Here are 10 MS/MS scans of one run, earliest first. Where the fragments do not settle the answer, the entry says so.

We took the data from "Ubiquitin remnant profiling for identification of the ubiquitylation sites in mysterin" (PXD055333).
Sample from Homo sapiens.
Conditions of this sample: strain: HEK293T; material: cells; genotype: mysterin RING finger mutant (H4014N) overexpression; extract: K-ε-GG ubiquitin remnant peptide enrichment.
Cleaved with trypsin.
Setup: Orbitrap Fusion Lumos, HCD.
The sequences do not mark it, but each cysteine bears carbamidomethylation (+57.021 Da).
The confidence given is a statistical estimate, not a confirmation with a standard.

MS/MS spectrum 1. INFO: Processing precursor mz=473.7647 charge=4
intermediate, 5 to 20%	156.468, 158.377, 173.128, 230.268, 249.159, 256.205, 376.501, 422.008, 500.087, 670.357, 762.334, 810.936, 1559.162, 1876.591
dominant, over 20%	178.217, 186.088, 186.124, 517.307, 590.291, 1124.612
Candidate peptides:
* ANVINKQEHDIIK(+114.04)QK: 50%
* ANVINKQEHDIIKQK(+114.04): 5%
These differ only in where the modification sits.
Marked peaks for the first candidate: b2 (186.088); y3 (517.307); y8 (1124.612)

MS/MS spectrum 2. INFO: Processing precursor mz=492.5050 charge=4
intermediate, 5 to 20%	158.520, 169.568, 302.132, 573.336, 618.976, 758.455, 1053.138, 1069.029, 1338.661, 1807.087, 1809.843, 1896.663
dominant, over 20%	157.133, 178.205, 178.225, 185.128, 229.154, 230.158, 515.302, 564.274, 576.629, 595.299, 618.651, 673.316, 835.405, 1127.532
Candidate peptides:
* LALK(+114.04)YHPDKNPNEGEK: 90%
Organism: Homo sapiens
Marked peaks: a2 (157.133); b2 (185.128); y10++ (564.274); y15+++ (618.651); y6 (673.316); y13++ (835.405); y10 (1127.532)

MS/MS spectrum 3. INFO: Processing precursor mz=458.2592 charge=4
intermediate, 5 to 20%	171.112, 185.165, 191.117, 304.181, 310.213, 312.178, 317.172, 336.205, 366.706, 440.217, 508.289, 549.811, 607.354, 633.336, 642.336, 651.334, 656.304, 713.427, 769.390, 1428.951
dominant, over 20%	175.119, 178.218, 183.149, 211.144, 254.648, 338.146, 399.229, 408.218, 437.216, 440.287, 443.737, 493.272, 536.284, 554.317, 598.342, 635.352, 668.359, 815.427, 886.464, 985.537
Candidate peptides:
* AEHVVVPIVAFNK(+114.04)HR: 99%
Organism: Homo sapiens
Marked peaks: int(VA) (171.112); y1 (175.119); int(PI-CO) (183.149); int(PI) (211.144); int(VPI) (310.213); y2 (312.178); int(HVV) (336.205); b3 (338.146); b7++ (366.706); y9+++ (399.229); y5++ (408.218); b4 (437.216); y6++ (443.737); y7++ (493.272); a5 (508.289); b5 (536.284); y8++ (549.811); y3 (554.317); y9++ (598.342); a6 (607.354); b6 (635.352); y4-NH3 (651.334); y4 (668.359); y5 (815.427); y6 (886.464); y7 (985.537)

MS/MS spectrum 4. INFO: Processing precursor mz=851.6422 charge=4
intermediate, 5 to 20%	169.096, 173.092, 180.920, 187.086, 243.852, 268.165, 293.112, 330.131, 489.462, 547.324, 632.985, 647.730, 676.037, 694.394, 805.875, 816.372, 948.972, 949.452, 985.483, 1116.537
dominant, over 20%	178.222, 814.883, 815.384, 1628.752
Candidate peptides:
* EAEYEESVAKEDQPAVPGETQGDSYFTGK(+114.04)K: 55%
Marked peaks: a2 (173.092); int(PAV) (268.165); int(EY) (293.112); b3 (330.131); y4 (547.324); y5 (694.394); y14-H2O++ (805.875); y14++ (814.883); y14++ isotope (815.384); y9 (1116.537); y14 (1628.752)

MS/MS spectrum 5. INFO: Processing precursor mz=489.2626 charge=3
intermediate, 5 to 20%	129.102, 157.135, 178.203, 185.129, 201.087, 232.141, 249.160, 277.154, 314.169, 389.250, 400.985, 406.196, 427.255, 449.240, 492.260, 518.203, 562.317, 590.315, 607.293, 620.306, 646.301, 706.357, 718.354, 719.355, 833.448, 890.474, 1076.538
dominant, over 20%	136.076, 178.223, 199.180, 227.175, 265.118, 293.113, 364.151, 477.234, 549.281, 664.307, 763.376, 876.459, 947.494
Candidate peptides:
* LLYEALVDCK(+114.04)K: 95%
Organism: Homo sapiens
Marked peaks: y1-H2O (129.102); Imm-Y (136.076); int(AL-CO) (157.135); int(AL) (185.129); a2 (199.180); int(EA) (201.087); b2 (227.175); int(LY-CO) (249.160); int(YE-CO) (265.118); int(LY) (277.154); int(YE) (293.113); int(EAL) (314.169); int(YEA) (364.151); y2 (389.250); int(LYE) (406.196); int(LYEA) (477.234); int(DCK(+114.04)) (518.203); y3 (549.281); b5 (590.315); y9++ (620.306); y4-H2O (646.301); y4 (664.307); y5 (763.376); y6 (876.459); y7 (947.494); y8 (1076.538)

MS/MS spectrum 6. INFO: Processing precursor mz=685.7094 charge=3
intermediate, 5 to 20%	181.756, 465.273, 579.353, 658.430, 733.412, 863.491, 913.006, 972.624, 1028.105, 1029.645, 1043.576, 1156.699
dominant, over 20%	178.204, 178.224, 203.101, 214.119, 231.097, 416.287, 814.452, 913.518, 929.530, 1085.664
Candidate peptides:
* TEVVK(+114.04)NNLNPVWRPFK: 90%
Organism: Homo sapiens
Marked peaks: a2 (203.101); b2 (231.097); y7++ (465.273); y5 (733.412); y13++ (863.491); y14++ (913.006); y7 (929.530); y8 (1043.576)

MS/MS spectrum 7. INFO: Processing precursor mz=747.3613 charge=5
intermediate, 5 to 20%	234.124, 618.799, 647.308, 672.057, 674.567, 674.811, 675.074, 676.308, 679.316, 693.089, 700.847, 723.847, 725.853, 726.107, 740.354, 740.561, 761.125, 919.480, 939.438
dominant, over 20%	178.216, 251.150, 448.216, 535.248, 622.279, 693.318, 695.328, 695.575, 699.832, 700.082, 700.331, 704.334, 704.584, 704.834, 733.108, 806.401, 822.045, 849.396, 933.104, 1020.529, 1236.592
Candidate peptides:
* LHTFESHK(+114.04)DEIFQVHWSPHNETILASSGTDR: 90%
Organism: Homo sapiens
Marked peaks: b2 (251.150); y4 (448.216); y5 (535.248); y6 (622.279); y7 (693.318); y13++ (700.847); y14-H2O++ (740.354); y8 (806.401); y9 (919.480); y10 (1020.529)

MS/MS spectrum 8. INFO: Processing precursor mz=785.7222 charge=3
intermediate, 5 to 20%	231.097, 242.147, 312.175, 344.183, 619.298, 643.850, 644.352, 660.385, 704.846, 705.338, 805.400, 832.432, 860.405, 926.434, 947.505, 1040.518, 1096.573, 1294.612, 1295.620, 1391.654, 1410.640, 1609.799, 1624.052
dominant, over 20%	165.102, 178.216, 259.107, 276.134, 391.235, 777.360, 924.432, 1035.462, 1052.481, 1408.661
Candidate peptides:
* FQTEIQTVNK(+114.04)QFPCEPFK: 90%
Organism: Homo sapiens
Marked peaks: int(TE) (231.097); b2-NH3 (259.107); b2 (276.134); int(TEI) (344.183); y3 (391.235); b5 (619.298); y10++ (704.846); y6 (777.360); y13-NH3++ (860.405); y7 (924.432); y8-NH3 (1035.462); y16++ (1040.518); y8 (1052.481); y9 (1294.612); y9 isotope (1295.620); y10-NH3 (1391.654); y10 (1408.661)

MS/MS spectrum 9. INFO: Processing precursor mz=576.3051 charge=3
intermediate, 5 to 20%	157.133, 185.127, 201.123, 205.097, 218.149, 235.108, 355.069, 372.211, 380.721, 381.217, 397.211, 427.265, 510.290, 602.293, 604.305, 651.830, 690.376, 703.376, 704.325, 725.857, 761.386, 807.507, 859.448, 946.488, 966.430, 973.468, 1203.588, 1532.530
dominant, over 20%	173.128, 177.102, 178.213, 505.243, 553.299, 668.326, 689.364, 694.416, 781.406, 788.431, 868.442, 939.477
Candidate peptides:
* ALK(+114.04)DFVASIDATYAK: 99%
Organism: Homo sapiens
Marked peaks: a2 (157.133); b2 (185.127); y2-NH3 (201.123); y2 (218.149); int(YA) (235.108); y3 (381.217); b3 (427.265); int(K(+114.04)DF) (505.243); y5 (553.299); int(K(+114.04)DFV) (604.305); y6 (668.326); b5 (689.364); y7 (781.406); b6 (788.431); y8 (868.442); y9 (939.477); b8 (946.488)

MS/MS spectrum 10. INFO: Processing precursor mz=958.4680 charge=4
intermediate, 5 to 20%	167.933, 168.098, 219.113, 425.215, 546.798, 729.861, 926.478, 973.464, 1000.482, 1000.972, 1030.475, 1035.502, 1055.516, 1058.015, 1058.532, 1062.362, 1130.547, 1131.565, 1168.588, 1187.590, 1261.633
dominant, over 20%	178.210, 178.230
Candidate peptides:
* AFITEDKTELYM(+15.99)LFINCLEDSILEK(+114.04)TSAYSR: 90%
Organism: Homo sapiens
Marked peaks: b2 (219.113); y3 (425.215); y7 (926.478); y16++ (1000.482); b9 (1035.502); y8 (1055.516); y18++ (1130.547); b10-NH3 (1131.565); y9 (1168.588)